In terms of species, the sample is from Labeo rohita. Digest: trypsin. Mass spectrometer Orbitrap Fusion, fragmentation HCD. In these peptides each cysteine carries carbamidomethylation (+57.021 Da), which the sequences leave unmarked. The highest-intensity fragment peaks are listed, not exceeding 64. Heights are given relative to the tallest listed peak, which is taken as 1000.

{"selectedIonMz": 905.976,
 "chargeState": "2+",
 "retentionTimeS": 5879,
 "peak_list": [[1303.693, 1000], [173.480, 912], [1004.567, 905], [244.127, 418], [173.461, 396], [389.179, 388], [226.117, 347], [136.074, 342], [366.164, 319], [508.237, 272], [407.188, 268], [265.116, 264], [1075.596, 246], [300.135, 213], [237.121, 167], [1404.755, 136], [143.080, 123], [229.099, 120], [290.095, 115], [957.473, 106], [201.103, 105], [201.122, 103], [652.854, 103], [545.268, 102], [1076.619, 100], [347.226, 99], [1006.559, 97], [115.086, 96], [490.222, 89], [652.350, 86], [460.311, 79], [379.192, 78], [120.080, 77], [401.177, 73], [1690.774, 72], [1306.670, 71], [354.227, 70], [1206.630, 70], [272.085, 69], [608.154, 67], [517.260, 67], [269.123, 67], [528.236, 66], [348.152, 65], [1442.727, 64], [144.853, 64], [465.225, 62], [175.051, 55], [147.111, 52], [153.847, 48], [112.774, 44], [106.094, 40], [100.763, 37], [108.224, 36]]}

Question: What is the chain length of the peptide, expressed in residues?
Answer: Residues: 16.

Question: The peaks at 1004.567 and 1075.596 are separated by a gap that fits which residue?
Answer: The gap comes to 71.029. The residue that fits is alanine (A), residue mass 71.037.

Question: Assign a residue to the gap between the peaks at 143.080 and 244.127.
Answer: The residue mass of threonine (T) is 101.048, which matches the gap of 101.047.

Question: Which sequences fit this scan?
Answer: [Carbamyl]-VTYTPMAPGNYLISIK (strong)

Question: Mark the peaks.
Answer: 1303.693 (y12), 1004.567 (y9), 244.127 (b2), 389.179 (b3-H2O), 226.117 (b2-H2O), 136.074 (imm Y), 366.164 (int(TYT)), 508.237 (b4), 407.188 (b3), 265.116 (int(TY)), 1075.596 (y10), 300.135 (int(PMA)), 237.121 (int(TY-CO)), 1404.755 (y13), 143.080 (b1), 229.099 (int(PM)), 201.103 (int(PM-CO)), 201.122 (int(IS)), 652.854 (y12++ isotope), 545.268 (int(PGNYL)), 347.226 (y3), 115.086 (a1), 490.222 (b4-H2O), 652.350 (y12++), 460.311 (y4), 379.192 (a3), 1206.630 (y11), 269.123 (int(PGN)), 348.152 (int(TYT-H2O)), 147.111 (y1)

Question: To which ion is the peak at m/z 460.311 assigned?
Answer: At m/z 460.311: y4, corresponding to the last 4 residues (ISIK), charge 1+.